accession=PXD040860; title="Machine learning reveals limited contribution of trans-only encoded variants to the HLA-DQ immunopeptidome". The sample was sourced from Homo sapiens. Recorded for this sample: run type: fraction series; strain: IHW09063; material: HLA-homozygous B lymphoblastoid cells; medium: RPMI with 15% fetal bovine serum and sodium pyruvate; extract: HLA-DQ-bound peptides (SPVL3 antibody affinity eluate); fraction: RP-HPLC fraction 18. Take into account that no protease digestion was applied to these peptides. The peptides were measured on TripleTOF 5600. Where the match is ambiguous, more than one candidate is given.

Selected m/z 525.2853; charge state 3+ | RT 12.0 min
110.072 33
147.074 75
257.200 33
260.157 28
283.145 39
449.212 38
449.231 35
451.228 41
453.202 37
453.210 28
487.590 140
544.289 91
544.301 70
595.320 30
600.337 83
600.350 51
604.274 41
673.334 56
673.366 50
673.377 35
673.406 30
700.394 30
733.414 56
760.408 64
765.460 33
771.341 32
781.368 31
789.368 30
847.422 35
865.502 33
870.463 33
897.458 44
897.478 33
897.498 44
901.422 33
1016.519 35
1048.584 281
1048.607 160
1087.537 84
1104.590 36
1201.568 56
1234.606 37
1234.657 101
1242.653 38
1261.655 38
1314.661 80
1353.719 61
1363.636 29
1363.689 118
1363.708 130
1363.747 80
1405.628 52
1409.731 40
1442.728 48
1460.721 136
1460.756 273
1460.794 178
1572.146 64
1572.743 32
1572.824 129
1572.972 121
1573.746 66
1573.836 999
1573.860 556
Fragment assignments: {"y1": 147.074, "y2": 260.157, "y6": 673.377, "y7": 760.408, "y8": 897.478, "y8(2+)": 449.231, "y11": 1234.657, "y12": 1363.689, "y13": 1460.756, "b8": 901.422, "b8(2+)": 451.228, "b12": 1314.661, "y9-H2O": 1016.519, "y12-H2O(2+)": 673.334, "y13-H2O": 1442.728, "b13-H2O": 1409.731, "immonium H": 110.072}
Interpretation: LPESLHHSLDGKLQ
Chance of being right: 99%
Alternative assignments: none in contention
Mods: none; Theoretical neutral mass: 1572.8260 Da; Mass error: +5.1 ppm; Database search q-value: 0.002; Taxon: Homo sapiens